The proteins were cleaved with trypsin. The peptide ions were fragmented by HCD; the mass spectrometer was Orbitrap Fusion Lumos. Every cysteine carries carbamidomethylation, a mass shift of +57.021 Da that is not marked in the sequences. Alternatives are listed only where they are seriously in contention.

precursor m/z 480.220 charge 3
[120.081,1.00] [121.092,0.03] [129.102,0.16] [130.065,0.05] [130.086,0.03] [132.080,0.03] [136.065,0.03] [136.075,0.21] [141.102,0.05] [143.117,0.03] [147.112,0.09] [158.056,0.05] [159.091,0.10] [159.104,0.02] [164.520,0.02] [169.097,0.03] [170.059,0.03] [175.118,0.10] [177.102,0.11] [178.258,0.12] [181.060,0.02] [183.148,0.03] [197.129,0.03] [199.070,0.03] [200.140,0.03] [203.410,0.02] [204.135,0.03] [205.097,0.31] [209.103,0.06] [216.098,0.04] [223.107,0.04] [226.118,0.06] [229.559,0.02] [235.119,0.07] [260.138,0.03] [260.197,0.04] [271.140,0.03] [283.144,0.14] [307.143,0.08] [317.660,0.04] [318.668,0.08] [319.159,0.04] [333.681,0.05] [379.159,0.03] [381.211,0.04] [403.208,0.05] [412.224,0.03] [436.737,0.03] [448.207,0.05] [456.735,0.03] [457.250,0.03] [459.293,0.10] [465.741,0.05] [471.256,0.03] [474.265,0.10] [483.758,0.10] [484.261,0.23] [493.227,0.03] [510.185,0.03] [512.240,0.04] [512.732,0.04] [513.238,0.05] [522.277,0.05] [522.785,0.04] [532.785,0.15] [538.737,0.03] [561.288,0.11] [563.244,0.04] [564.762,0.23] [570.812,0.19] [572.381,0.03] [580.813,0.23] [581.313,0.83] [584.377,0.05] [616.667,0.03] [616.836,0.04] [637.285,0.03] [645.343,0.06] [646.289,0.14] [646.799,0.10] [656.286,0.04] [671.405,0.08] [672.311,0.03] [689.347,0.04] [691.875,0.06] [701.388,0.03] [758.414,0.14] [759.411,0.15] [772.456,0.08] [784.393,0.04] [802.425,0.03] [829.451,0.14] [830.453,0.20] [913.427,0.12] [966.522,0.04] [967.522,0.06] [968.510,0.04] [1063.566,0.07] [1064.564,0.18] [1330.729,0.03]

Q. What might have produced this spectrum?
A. FYSQEKYWCK
Reliability: almost certain

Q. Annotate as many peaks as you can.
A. 120.081: immonium F; 564.762: y8²⁺; 136.075: immonium Y; 129.102: y1-H2O; 283.144: a2; 646.289: y9²⁺; 913.427: y6; 159.091: immonium W; 147.112: y1; 307.143: y2; 448.207: y6-H2O²⁺; 513.238: y7-NH3²⁺ M+1; 512.240: y7-H2O²⁺; 784.393: y5; 656.286: y4; 512.732: y7-NH3²⁺; 637.285: y9-H2O²⁺; 493.227: y3; 130.086: y1-NH3; 379.159: int YSQ
Likely also present: FGAPPHAGGGIGLER (3+, m/z 479.25): 175.118: y1; 205.097: b2; 474.265: y4; 758.414: y8; 829.451: y9; 1063.566: y11